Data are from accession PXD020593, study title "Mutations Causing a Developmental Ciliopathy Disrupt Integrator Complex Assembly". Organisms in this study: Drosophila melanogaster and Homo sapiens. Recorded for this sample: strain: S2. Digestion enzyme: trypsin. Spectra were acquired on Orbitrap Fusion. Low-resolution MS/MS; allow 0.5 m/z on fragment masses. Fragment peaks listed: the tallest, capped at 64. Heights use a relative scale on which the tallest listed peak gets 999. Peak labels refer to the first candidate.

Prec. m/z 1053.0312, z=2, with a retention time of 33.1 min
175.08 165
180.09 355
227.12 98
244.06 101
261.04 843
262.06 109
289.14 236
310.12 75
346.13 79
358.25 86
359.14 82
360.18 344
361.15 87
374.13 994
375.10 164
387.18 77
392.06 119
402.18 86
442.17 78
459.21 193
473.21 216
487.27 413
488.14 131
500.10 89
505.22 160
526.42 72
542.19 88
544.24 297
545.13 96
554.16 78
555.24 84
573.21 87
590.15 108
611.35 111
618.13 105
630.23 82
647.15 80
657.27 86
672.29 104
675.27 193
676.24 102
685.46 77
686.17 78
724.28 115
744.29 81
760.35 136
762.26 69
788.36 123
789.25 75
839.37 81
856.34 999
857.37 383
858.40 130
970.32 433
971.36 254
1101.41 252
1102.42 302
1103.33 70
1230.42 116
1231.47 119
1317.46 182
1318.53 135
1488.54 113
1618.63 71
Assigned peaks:
175.08	y1 +R
289.14	y2 +N
360.18	y3 +A
473.21	y4 +L
544.24	y5 +A
672.29	y6 +Q
856.34	y8 +PS
970.32	y9 +N
1101.41	y10 +M
1230.42	y11 +E
1317.46	y12 +S
744.29	y14(2+) +GL
1618.63	y15 +M
261.04	b2 +LM[Oxidation]
374.13	b3 +L
487.27	b4 +L
618.13	b5 +M
675.27	b6 +G
788.36	b7 +L
526.42	y5-H2O
839.37	y8-NH3
542.19	y10-H2O(2+)
657.27	b6-H2O
1231.47	b11-H2O
346.13	a3
459.21	a4
760.35	a7
361.15	y3 13C
375.10	b3 13C
488.14	b4 13C
545.13	y5 13C
676.24	b6 13C
789.25	b7 13C
857.37	y8 13C
971.36	y9 13C
1318.53	y12 13C
Match: LM[Oxidation]LLMGLSEMNPSQALANR, probability 99%
PTMs: oxidation on M2
Formula: C88H153N25O28S3
Mass error: -0.0 ppm
Bond coverage: 16 of 18
Protein: Integrator complex subunit 2 (IntS2, Q9VX31)
Protein's organism: Drosophila melanogaster
Measured neutral mass: 2104.048 Da
Residues the ladder does not order: L1-M2, P12-S13